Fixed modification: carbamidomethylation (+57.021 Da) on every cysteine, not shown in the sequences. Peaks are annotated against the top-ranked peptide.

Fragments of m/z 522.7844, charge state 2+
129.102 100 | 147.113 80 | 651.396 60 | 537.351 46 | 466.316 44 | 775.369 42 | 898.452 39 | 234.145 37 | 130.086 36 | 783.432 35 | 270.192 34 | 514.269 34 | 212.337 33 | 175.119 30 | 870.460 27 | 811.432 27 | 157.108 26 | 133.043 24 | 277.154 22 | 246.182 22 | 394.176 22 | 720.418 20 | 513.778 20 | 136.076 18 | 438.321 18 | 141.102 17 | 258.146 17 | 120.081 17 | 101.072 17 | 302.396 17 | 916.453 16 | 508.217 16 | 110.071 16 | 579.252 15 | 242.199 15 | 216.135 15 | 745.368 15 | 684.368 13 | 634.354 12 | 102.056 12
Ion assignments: [(147.11, "y1 +K"), (234.15, "y2 +S"), (394.18, "y3 +C"), (508.22, "y4 +N"), (579.25, "y5 +A"), (775.37, "y7 +PV"), (270.19, "b2 +RI"), (466.32, "b4 +PV"), (537.35, "b5 +A"), (651.40, "b6 +N"), (811.43, "b7 +C"), (898.45, "b8 +S"), (129.10, "y1-H2O"), (130.09, "y1-NH3"), (216.14, "y2-H2O"), (870.46, "y8-H2O"), (242.20, "a2"), (438.32, "a4"), (783.43, "a7"), (513.78, "p-H2O++"), (514.27, "p-NH3++"), (133.04, "immonium C(cam)")]
Call: RIPVANCSK - high
Elemental formula: C43H77N15O13S
Theoretical neutral mass: 1043.5546 Da
Precursor mass error: -0.3 ppm
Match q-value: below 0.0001
From protein: Plexin-C1 (Plxnc1, Q9QZC2)
Location: 449-457
Observed mass: 1043.554 Da

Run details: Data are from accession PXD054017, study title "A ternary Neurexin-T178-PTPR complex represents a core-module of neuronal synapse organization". The study's record names Mus musculus and Rattus norvegicus. The sample: material: brain membrane fraction; treatment: none (input membranes); method: Q Exactive HF-X, HCD top25. Digest: trypsin. Fragmentation by HCD.